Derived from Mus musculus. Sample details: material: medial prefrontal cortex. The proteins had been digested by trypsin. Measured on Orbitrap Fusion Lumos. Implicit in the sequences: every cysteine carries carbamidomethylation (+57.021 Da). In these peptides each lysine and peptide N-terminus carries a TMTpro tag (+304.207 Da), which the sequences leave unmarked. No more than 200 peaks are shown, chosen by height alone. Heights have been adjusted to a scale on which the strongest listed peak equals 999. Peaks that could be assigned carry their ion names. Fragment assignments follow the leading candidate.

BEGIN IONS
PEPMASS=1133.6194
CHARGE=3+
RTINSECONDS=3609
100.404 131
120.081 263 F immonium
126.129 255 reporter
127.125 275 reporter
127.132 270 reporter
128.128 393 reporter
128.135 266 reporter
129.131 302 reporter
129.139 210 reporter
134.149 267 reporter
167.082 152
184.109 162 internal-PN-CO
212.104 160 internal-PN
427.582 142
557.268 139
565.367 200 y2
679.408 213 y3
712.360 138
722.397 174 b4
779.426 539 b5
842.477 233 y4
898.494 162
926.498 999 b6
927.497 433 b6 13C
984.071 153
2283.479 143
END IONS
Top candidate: SQTTGFPSLITIFSAPNYLDVYNNK
ID confidence: high, 90%
Alternatives: none found
Modified residues: only the fixed ones
Theoretical neutral mass: 3397.8055 Da
Matched intensity: 83%
Bonds covered: 6 of 24
Order taken from the database: S1-T4, P7-V21, N24-K25